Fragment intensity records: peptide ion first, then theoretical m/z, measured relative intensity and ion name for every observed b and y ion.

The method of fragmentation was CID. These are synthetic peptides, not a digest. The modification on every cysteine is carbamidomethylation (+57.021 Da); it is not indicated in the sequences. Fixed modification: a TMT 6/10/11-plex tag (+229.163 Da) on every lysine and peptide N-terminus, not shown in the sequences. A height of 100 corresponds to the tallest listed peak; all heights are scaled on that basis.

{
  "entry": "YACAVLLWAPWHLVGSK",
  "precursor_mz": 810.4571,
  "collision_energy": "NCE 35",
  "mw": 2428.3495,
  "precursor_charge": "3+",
  "msms": [[376.276, 20, "y1"], [393.234, 6, "b1"], [435.274, 26, "y6++"], [463.308, 18, "y2"], [464.271, 7, "b2"], [520.329, 87, "y3"], [528.314, 2, "y7++"], [576.840, 37, "y8++"], [612.359, 30, "y9++"], [619.398, 100, "y4"], [624.301, 4, "b3"], [695.338, 11, "b4"], [705.398, 14, "y10++"], [732.482, 69, "y5"], [761.940, 12, "y11++"], [794.407, 30, "b5"], [849.445, 60, "b12++"], [868.016, 4, "y13++"], [869.541, 27, "y6"], [903.535, 2, "y14++"], [905.987, 86, "b13++"], [907.491, 58, "b6"], [955.521, 57, "b14++"], [984.032, 16, "b15++"], [1019.069, 10, "y16++"], [1020.575, 58, "b7"], [1055.620, 8, "y7"], [1152.673, 64, "y8"], [1206.654, 25, "b8"], [1223.710, 14, "y9"], [1277.691, 60, "b9"], [1409.789, 5, "y10"], [1522.873, 2, "y11"], [1560.823, 4, "b11"]]
}

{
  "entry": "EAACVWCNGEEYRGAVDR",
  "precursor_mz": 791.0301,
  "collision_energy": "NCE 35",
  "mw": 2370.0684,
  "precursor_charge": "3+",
  "msms": [[230.629, 2, "y4++"], [359.213, 6, "b1"], [418.722, 10, "y7++"], [430.250, 5, "b2"], [460.251, 1, "y4"], [483.244, 5, "y8++"], [501.287, 6, "b3"], [517.273, 8, "y5"], [547.765, 1, "y9++"], [576.276, 3, "y10++"], [633.297, 4, "y11++"], [661.318, 14, "b4"], [713.312, 4, "y12++"], [760.386, 37, "b5"], [806.352, 4, "y13++"], [836.437, 2, "y7"], [855.886, 4, "y14++"], [927.909, 6, "b13++"], [935.902, 7, "y15++"], [946.465, 9, "b6"], [956.419, 3, "b14++"], [965.480, 1, "y8"], [971.420, 8, "y16++"], [991.938, 4, "b15++"], [1006.939, 19, "y17++"], [1041.472, 6, "b16++"], [1098.986, 100, "b17++"], [1106.496, 7, "b7"], [1220.539, 2, "b8"], [1406.603, 3, "b10"], [1425.618, 1, "y12"], [1535.646, 4, "b11"]]
}

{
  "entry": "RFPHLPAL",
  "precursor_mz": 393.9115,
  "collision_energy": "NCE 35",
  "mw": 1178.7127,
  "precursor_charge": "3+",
  "msms": [[132.102, 4, "y1"], [300.192, 4, "y3"], [384.229, 3, "b4++"], [440.771, 33, "b5++"], [489.298, 1, "b6++"], [524.816, 100, "b7++"]]
}

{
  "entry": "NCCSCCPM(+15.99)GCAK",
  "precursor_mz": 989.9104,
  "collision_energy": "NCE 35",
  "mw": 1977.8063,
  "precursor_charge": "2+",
  "msms": [[344.213, 9, "b1"], [376.276, 37, "y1"], [447.313, 26, "y2"], [504.244, 14, "b2"], [607.344, 15, "y3"], [664.365, 61, "y4"], [738.292, 2, "y10++"], [751.306, 24, "b4"], [811.400, 9, "y5"], [818.307, 18, "y11++"], [908.453, 61, "y6"], [911.337, 56, "b5"], [1068.484, 23, "y7"], [1071.368, 100, "b6"], [1168.421, 3, "b7"], [1228.514, 15, "y8"], [1315.456, 39, "b8"], [1372.477, 4, "b9"], [1475.577, 16, "y10"], [1532.508, 15, "b10"], [1603.545, 21, "b11"], [1635.608, 8, "y11"]]
}

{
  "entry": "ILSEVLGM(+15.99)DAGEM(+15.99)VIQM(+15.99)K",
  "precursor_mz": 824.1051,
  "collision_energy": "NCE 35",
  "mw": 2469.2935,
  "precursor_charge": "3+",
  "msms": [[343.254, 7, "b1"], [376.276, 66, "y1"], [382.731, 7, "y4++"], [432.265, 3, "y5++"], [456.338, 10, "b2"], [505.782, 17, "y6++"], [523.311, 55, "y2"], [543.370, 7, "b3"], [570.304, 3, "y7++"], [598.814, 24, "y8++"], [634.333, 10, "y9++"], [651.370, 100, "y3"], [672.413, 21, "b4"], [691.846, 10, "y10++"], [764.454, 62, "y4"], [765.364, 21, "y11++"], [771.481, 52, "b5"], [793.875, 28, "y12++"], [850.417, 14, "y13++"], [863.522, 21, "y5"], [884.565, 59, "b6"], [899.951, 10, "y14++"], [941.587, 10, "b7"], [964.472, 10, "y15++"], [1010.558, 31, "y6"], [1064.531, 7, "y17++"], [1088.622, 17, "b8"], [1139.600, 7, "y7"], [1196.622, 21, "y8"], [1203.649, 10, "b9"], [1274.686, 45, "b10"], [1331.708, 10, "b11"], [1460.750, 17, "b12"], [1607.786, 7, "b13"], [1706.854, 7, "b14"], [1819.938, 7, "b15"]]
}

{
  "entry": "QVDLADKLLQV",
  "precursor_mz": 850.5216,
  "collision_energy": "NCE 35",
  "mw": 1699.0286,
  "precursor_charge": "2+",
  "msms": [[358.229, 10, "b1"], [359.229, 2, "y3"], [457.297, 5, "b2"], [572.324, 48, "b3"], [614.869, 14, "b7++"], [671.411, 34, "b8++"], [671.911, 15, "y10++"], [685.408, 8, "b4"], [727.953, 71, "b9++"], [756.445, 8, "b5"], [791.982, 100, "b10++"], [829.571, 37, "y5"], [871.472, 38, "b6"], [944.598, 6, "y6"], [1015.635, 8, "y7"], [1128.719, 31, "y8"], [1228.730, 2, "b7"], [1243.746, 9, "y9"], [1341.814, 2, "b8"], [1342.814, 10, "y10"], [1454.898, 3, "b9"]]
}